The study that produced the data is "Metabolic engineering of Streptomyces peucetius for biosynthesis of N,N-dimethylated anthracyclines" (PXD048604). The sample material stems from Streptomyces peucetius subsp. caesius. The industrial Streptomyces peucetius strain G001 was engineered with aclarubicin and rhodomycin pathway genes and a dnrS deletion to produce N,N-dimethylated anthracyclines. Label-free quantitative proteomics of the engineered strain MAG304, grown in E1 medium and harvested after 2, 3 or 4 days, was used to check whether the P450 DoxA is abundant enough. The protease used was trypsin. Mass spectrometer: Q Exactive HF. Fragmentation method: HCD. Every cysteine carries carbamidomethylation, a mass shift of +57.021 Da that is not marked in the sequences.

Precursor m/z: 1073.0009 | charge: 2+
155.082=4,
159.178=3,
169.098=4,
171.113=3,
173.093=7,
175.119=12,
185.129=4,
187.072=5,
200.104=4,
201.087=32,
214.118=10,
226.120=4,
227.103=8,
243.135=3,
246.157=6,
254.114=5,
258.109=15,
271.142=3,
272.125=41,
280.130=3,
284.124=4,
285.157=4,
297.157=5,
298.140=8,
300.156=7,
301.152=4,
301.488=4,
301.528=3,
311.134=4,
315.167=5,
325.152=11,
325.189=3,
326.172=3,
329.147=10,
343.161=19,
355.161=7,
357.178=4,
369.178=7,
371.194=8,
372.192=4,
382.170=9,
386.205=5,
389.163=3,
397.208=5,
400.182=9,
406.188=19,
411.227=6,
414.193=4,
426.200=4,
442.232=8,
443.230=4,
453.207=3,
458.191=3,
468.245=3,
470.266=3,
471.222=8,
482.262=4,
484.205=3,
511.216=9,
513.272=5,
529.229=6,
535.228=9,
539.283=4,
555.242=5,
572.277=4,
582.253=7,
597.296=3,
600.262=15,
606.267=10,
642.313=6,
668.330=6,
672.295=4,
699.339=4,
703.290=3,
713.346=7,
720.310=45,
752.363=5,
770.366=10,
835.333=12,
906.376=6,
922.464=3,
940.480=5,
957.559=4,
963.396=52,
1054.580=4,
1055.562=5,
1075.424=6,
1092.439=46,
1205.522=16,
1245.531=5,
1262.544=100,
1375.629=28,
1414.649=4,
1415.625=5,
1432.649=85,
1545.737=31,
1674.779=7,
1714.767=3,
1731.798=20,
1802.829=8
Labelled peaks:
y1 +R: 175.119
y2 +A: 246.157
y3 +C: 406.188
y4 +E: 535.228
y5 +A: 606.267
y6 +N: 720.310
y7 +D: 835.333
y8 +A: 906.376
y9 +G: 963.396
y10 +E: 1092.439
y11 +I: 1205.522
y12 +G: 1262.544
y13 +L: 1375.629
y14 +G: 1432.649
y15 +L: 1545.737
y16 +E: 1674.779
y17 +G: 1731.798
y18 +A: 1802.829
b2 +AE: 201.087
b3 +A: 272.125
b4 +A: 343.161
b6 +AG: 471.222
b7 +E: 600.262
b8 +L: 713.346
b9 +G: 770.366
b11 +LG: 940.480
y3-NH3: 389.163
y6-NH3: 703.290
y14-H2O: 1414.649
y14-NH3: 1415.625
y17-NH3: 1714.767
b3-H2O: 254.114
b4-H2O: 325.152
b6-H2O: 453.207
b7-H2O: 582.253
b9-H2O: 752.363
b11-H2O: 922.464
a2: 173.093
a4: 315.167
LG internal: 171.113
GE internal: 187.072
AAG internal: 200.104
AAA internal: 214.118
EL internal: 243.135
AGE internal: 258.109
AAAG internal: 271.142
GEL internal: 300.156
AAGE internal: 329.147
GELG internal: 357.178
AGEL internal: 371.194
Proposed sequence: AEAAAGELGLGIEGADNAECAR 0.99
PTMs: only the fixed ones | Chemical formula: C86H141N27O35S | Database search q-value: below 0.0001 | Neutral mass: 2143.987 Da | Order not fixed by the main ion series: A1-E2